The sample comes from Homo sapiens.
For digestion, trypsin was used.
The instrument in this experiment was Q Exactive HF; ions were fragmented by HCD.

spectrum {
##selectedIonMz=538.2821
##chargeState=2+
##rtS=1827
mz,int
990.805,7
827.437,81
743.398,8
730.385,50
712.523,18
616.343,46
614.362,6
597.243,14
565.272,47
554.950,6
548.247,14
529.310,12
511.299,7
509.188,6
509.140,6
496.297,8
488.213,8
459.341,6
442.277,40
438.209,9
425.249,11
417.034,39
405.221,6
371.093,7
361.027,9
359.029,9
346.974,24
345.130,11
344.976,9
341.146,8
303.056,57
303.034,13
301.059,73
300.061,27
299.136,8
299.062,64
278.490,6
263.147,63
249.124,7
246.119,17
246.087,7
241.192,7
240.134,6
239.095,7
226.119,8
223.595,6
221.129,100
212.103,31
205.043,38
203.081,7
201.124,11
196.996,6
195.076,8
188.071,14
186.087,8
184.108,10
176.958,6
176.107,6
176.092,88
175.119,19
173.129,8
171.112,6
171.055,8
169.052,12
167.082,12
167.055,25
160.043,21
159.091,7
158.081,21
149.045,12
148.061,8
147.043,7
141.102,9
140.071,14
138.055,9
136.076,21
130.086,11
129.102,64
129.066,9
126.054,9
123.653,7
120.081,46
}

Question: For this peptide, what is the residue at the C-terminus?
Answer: R, arginine.

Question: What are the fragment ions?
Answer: y_1 (175.119) | y_4 (442.277) | y_5 (529.310) | y_6 (616.343) | y_7 (730.385) | y_8 (827.437) | b_2 (249.124) | y_4-NH3 (425.249) | y_5-H2O (511.299) | y_8-H2O²⁺ (405.221) | a_2 (221.129) | int(PNS) (299.136) | imm(F) (120.081)

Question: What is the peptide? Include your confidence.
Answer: TFPNSSPGLR (99%)

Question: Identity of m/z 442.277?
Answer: The ion y_4 gives the peak at m/z 442.277; it corresponds to the last 4 residues (PGLR), charge 1+.

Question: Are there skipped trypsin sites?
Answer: Zero.

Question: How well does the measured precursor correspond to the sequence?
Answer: Expected m/z 538.2802; deviation +3.6 ppm.